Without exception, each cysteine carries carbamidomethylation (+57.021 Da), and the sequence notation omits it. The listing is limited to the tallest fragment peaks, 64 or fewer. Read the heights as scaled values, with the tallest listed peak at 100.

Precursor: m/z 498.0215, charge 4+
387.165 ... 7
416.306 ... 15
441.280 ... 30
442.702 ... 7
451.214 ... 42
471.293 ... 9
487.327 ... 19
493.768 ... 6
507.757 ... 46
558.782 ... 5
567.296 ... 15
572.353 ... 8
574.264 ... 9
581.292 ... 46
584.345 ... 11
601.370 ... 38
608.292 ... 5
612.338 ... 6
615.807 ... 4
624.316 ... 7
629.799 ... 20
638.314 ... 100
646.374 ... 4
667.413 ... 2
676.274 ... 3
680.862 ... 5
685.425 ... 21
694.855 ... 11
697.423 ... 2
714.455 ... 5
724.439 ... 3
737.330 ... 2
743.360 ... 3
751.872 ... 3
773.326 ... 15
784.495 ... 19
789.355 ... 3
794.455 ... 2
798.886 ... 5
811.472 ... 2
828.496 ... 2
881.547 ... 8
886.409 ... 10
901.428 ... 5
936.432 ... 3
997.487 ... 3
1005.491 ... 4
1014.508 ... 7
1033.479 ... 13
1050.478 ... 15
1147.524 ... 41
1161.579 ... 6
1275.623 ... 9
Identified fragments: y5 at 487.327, y6 +N at 601.370, y7 +I at 714.455, y8 +N at 828.496, b8 at 901.428, b8 2+ at 451.214, b9 +L at 1014.508, b9 2+ at 507.757, b10 +F at 1161.579, b10 2+ at 581.292, b11 +N at 1275.623, b11 2+ at 638.314, b12 2+ +I at 694.855, b13 2+ +N at 751.872, y6-NH3 at 584.345, y7-NH3 at 697.423, y8-NH3 at 811.472, b8-NH3 2+ at 442.702, b9-NH3 at 997.487, b11-NH3 2+ at 629.799, b13-NH3 2+ at 743.360, precursor-NH3 4+ at 493.768, int(RDD) at 387.165
Best candidate: KPGMTRDDLFNINAGIVK
Chance of being right: 0.90
Other candidates: none in contention
Modified residues: none
Molecular formula: C87H145N25O26S
Theoretical neutral mass: 1988.0513 Da
Precursor error: +2.8 ppm
Matched intensity: 58%
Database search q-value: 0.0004
Observed mass: 1988.057 Da
Residues the ladder does not order: K1-D8, A14-K18

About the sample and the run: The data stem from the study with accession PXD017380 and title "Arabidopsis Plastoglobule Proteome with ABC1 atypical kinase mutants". Sample origin: Arabidopsis thaliana. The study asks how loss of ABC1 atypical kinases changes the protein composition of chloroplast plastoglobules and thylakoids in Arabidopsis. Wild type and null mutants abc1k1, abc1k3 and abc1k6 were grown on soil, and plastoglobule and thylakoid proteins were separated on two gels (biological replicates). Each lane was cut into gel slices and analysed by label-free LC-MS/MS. Conditions of this sample: strain: Col-0; time: 2.5 weeks growth; medium: soil, 16 hour photoperiod. Proteins were subjected to digestion with trypsin. The experiment used Q Exactive as its mass spectrometer.